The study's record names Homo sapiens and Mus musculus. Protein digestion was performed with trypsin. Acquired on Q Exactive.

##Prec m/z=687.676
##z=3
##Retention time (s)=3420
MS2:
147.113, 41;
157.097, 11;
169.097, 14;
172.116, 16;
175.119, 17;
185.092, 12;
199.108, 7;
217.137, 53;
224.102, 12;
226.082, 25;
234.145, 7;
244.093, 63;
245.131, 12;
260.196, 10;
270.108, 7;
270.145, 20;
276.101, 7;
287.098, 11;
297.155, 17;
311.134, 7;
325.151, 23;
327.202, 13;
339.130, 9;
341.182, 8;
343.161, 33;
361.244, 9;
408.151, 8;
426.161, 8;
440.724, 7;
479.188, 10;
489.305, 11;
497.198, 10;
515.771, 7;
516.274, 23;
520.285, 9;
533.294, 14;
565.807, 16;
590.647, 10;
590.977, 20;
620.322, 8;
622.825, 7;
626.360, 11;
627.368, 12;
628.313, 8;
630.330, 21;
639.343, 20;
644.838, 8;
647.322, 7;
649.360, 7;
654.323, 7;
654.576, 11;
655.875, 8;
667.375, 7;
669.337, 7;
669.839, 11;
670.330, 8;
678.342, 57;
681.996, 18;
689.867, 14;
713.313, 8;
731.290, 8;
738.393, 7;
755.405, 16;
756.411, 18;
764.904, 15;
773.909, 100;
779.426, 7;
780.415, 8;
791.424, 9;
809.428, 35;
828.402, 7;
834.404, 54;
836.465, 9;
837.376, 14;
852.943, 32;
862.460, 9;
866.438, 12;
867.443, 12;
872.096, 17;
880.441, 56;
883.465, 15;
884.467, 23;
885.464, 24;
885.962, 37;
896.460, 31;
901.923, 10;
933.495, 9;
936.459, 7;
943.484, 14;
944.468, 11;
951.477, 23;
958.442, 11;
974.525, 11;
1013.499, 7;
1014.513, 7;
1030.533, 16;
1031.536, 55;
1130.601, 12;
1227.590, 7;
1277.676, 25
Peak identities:
  147.113 y1 +K
  234.145 y2 +S
  533.294 y5 +PTT
  620.322 y6 +S
  880.441 y8 +PY
  440.724 y8 2+
  951.477 y9 +A
  1277.676 y12 +PTK
  639.343 y12 2+
  689.867 y13 2+ +T
  773.909 y15 2+ +PA
  809.428 y16 2+ +A
  852.943 y17 2+ +S
  896.460 y18 2+ +S
  270.108 b3 +DGP
  630.330 y12-H2O 2+
  764.904 y15-H2O 2+
  339.130 b4-H2O
  426.161 b5-H2O
  497.198 b6-H2O
  681.996 parent-NH3 3+
  270.145 int. PAT
  327.202 int. PTK
  341.182 int. APAT
  343.161 int. PSSA
Hits:
1. DGPSSAPATPTKAPYSPTTSK [very strong, 99%]
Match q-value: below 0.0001